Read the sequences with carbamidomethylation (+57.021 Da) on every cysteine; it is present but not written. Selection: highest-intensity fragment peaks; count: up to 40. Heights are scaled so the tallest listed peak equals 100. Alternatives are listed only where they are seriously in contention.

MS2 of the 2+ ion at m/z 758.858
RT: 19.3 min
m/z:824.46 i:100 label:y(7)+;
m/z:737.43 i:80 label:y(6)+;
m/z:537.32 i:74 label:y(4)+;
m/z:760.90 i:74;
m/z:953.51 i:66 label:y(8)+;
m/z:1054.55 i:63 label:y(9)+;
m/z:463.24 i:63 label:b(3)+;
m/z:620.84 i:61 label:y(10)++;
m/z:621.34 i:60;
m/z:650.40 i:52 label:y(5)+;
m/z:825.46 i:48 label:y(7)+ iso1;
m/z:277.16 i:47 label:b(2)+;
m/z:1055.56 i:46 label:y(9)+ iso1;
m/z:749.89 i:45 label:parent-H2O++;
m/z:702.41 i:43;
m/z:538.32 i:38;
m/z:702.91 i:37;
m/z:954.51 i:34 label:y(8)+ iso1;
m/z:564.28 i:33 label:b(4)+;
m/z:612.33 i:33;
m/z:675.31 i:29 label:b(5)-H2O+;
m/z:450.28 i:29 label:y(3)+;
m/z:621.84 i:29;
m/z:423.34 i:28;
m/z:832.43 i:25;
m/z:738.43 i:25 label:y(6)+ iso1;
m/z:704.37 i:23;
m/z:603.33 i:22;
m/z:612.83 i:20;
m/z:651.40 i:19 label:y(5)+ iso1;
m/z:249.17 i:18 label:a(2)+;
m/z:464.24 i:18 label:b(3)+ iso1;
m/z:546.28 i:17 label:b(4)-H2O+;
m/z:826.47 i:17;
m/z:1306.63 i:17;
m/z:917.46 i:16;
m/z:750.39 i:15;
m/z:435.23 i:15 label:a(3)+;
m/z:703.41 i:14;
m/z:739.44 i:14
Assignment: FEWTESSLSQFR
ID confidence: 0.99
Modified residues: none; Elemental formula: C69H97N17O22; Explained intensity: 65%; From protein: Phosphatidylinositol 4-kinase LSB6 (LSB6, P42951); Organism: Saccharomyces cerevisiae; Neutral mass: 1515.701 Da; Residues whose order the peaks leave open: F1-E2, Q10-R12

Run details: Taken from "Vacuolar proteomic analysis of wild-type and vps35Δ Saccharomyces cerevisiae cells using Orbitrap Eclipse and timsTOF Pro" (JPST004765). Sample: Saccharomyces cerevisiae. Conditions of this sample: strain: BY4741; material: isolated vacuoles; genotype: vps35 deletion; time: stationary phase. Protease: trypsin. The fragment scans are low resolution (about ±0.5 m/z).